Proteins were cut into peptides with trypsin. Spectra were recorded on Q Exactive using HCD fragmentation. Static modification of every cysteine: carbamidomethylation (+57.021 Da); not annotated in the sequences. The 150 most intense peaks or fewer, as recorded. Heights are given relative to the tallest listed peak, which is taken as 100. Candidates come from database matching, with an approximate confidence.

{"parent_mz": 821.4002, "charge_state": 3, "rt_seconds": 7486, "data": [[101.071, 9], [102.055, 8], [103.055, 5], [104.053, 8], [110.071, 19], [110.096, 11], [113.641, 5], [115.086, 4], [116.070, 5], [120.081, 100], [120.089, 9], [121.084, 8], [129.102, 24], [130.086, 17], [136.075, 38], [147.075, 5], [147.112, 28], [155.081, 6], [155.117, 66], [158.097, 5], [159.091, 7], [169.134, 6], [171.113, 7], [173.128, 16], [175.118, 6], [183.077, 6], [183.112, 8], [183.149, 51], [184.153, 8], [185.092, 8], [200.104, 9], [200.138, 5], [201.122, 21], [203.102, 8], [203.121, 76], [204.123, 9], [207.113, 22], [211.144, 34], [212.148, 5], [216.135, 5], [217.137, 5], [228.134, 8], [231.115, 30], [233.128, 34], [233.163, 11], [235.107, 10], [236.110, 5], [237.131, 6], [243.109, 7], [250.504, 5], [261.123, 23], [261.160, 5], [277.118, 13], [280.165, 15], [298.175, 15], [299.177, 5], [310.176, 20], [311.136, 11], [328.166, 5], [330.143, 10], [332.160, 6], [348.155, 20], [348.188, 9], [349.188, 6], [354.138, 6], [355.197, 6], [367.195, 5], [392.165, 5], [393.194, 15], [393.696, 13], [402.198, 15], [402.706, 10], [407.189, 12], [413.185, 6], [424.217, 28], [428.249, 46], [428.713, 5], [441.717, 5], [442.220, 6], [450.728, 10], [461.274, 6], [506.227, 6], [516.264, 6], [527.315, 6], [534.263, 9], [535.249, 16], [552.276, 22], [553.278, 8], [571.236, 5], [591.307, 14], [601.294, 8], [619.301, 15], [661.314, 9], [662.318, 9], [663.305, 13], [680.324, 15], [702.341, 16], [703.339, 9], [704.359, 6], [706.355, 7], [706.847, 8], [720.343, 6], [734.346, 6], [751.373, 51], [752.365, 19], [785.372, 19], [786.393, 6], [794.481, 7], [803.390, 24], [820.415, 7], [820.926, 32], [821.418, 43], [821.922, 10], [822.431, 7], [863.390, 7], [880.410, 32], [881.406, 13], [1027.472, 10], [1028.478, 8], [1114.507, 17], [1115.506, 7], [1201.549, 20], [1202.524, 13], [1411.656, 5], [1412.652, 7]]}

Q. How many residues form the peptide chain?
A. 22 residues.

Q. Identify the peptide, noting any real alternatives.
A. VMPYSTGLTTPLSSFEAQQNYK (secure, 99%)

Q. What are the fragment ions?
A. 147.112 = y(1); 310.176 = y(2); 424.217 = y(3); 552.276 = y(4); 680.324 = y(5); 751.373 = y(6); 880.410 = y(7); 1027.472 = y(8); 1114.507 = y(9); 1201.549 = y(10); 1411.656 = y(12); 706.355 = y(12)^2; 231.115 = b(2); 328.166 = b(3); 129.102 = y(1)-18; 130.086 = y(1)-17; 147.075 = y(2)-17^2; 407.189 = y(3)-17; 534.263 = y(4)-18; 535.249 = y(4)-17; 663.305 = y(5)-17; 332.160 = y(5)-17^2; 734.346 = y(6)-17; 863.390 = y(7)-17; 203.121 = a(2); 280.165 = internal PLS-18; 298.175 = internal PLS; 330.143 = internal PYS-18; 348.155 = internal PYS; 392.165 = internal MPY; 661.314 = internal PLSSFE; 101.071 = imm(Q); 102.055 = imm(E); 104.053 = imm(M); 120.081 = imm(F); 136.075 = imm(Y); 121.084 = imm(F)+i; 204.123 = a(2)+i; 299.177 = internal PLS+i; 553.278 = y(4)+i; 881.406 = y(7)+i; 1028.478 = y(8)+i; 1115.506 = y(9)+i; 1412.652 = y(12)+i

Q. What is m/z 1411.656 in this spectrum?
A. The peak at m/z 1411.656 is y(12): the last 12 residues (PLSSFEAQQNYK), charge 1+.

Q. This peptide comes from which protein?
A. Isoleucine--tRNA ligase, cytoplasmic (DASC09_033390, A0AAV5QNI8, Saccharomycopsis crataegensis), residues 179 to 200.